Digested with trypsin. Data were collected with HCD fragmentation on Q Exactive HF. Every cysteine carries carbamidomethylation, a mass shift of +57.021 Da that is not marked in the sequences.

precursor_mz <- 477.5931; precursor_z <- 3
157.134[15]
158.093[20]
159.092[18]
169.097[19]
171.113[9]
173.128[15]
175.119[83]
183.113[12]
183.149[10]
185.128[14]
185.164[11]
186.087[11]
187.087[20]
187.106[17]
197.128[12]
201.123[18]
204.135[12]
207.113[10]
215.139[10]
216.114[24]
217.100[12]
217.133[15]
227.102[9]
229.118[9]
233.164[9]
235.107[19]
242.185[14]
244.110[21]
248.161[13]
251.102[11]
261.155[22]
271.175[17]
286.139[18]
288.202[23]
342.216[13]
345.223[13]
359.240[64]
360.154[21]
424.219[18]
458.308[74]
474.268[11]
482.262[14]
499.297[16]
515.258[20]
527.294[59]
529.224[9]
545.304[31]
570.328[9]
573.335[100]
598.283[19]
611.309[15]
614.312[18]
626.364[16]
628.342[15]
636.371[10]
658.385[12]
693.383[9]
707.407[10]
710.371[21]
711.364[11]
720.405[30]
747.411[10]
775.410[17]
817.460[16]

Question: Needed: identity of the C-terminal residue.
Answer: It is arginine (R).

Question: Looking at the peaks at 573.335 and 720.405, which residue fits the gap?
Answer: The two peaks differ by 147.070; this matches phenylalanine (F), residue mass 147.068.

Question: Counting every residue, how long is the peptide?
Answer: 12 residues in total.

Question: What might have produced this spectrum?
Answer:
1) LKENEPFDVALR (confidence 0.99)

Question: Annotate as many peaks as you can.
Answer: {"y1": 175.119, "y2": 288.202, "y3": 359.240, "y4": 458.308, "y5": 573.335, "y6": 720.405, "y7": 817.460, "b2": 242.185, "b5": 614.312, "b6": 711.364, "y1-NH3": 158.093, "y2-NH3": 271.175, "y3-NH3": 342.216, "int DVA": 286.139, "int PFD": 360.154}